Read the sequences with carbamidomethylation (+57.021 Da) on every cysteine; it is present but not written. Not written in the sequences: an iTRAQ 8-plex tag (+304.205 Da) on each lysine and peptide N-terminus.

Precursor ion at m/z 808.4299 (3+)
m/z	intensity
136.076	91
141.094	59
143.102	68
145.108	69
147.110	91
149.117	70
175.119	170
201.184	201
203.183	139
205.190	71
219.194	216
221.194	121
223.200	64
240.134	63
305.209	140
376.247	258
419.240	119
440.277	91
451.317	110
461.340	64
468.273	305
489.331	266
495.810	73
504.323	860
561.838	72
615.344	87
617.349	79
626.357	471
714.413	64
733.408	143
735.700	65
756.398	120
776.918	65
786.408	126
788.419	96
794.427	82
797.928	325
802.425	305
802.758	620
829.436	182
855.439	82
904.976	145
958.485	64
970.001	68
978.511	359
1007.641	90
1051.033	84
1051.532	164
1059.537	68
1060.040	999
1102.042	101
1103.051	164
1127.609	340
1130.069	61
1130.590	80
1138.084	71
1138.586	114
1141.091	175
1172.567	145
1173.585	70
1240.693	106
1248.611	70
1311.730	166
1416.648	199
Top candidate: YFVDEVDEDKRPFR
Match probability: 99%
Modifications: only the fixed ones; Molecular formula: C96[13C]14H167N27[15N]2O32; Cleavages seen: 10 of 13; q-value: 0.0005; Source protein: Large ribosomal subunit protein uL18 C-terminal eukaryotes domain-containing protein (PTTT1_LOCUS2792, A0A8J9RYD6); Species: Phaeodactylum tricornutum; Stretches of unproven order: V6-D7, K10-R11, P12-F13
Identified fragments: 136.08 immonium Y, 175.12 y1, 419.24 y3, 440.28 a1, 468.27 b1, 495.81 y5-NH3++, 504.32 y5++, 561.84 y6++, 615.34 b2, 617.35 y7-H2O++, 626.36 y7++, 714.41 b3, 733.41 y9++, 797.93 y10++, 802.43 precursor-H2O+++, 802.76 precursor-NH3+++, 829.44 b4, 855.44 y11++, 904.98 y12++, 958.49 b5, 970.00 y13-NH3++, 978.51 y13++, 1007.64 y5, 1172.57 b7, 1416.65 b9

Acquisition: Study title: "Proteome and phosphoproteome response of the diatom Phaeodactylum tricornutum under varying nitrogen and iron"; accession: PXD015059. Sample source (organism): Phaeodactylum tricornutum. The sample: material: cells. Peptides were generated by digestion with trypsin. Instrument for these spectra: LTQ Orbitrap Velos.